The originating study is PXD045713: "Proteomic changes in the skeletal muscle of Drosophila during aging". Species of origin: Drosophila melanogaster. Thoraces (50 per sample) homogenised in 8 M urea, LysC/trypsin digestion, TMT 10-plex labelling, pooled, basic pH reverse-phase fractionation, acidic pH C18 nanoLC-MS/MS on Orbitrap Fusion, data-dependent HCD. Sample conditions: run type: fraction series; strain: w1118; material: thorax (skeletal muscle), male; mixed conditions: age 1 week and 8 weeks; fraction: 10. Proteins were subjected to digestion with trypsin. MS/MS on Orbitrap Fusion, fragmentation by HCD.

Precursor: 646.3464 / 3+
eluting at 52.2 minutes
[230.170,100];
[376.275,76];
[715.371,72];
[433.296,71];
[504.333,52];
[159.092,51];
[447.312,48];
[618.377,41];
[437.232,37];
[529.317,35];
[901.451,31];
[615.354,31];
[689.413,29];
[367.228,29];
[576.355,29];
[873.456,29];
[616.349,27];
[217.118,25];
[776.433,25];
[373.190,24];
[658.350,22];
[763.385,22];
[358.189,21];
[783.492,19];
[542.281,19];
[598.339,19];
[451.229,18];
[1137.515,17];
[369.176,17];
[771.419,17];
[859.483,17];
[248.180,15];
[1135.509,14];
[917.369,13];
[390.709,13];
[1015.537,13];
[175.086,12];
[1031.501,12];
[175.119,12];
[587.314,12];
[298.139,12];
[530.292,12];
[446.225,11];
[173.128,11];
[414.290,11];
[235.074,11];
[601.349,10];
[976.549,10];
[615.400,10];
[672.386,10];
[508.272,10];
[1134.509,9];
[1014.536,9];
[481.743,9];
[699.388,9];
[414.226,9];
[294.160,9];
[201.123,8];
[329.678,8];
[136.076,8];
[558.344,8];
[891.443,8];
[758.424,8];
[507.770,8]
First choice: (tmt)-HYGAGWLSM(ox)ANAGK(tmt) (probable, 90%)
Modifications: a TMT 6/10/11-plex tag on the N-terminus, oxidation on M9 and a TMT 6/10/11-plex tag on K14; Theoretical neutral mass: 1936.0031 Da; Mass error: +7.4 ppm; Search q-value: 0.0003; Neutral mass: 1936.017 Da; Order taken from the database: S8-M9
Marked peaks: 136.076 is immonium Y, 159.092 is immonium W, 173.128 is internal LS-CO, 201.123 is internal LS, 230.170 is tag ion, 235.074 is internal SM(ox), 294.160 is b3(2+), 329.678 is b4(2+), 358.189 is b5(2+), 367.228 is b1, 376.275 is y1, 433.296 is y2, 451.229 is b6(2+), 504.333 is y3, 507.770 is b7(2+), 508.272 is b7(2+) iso1, 530.292 is b2, 542.281 is b8-H2O(2+), 587.314 is b3, 601.349 is y4-NH3, 618.377 is y4, 658.350 is b4, 672.386 is y5-NH3, 689.413 is y5, 715.371 is b5, 859.483 is y7-CH4SO, 873.456 is a6, 901.451 is b6, 1014.536 is b7
Probably mixed in: (tmt)-ALDSM(ox)QASLEAEAK(tmt)/3 at m/z 646.68, with 414.290 is b2, 447.312 is y2, 529.317 is b3, 576.355 is y3, 616.349 is b4, 763.385 is b5, 776.433 is y5, 891.443 is b6, 976.549 is y7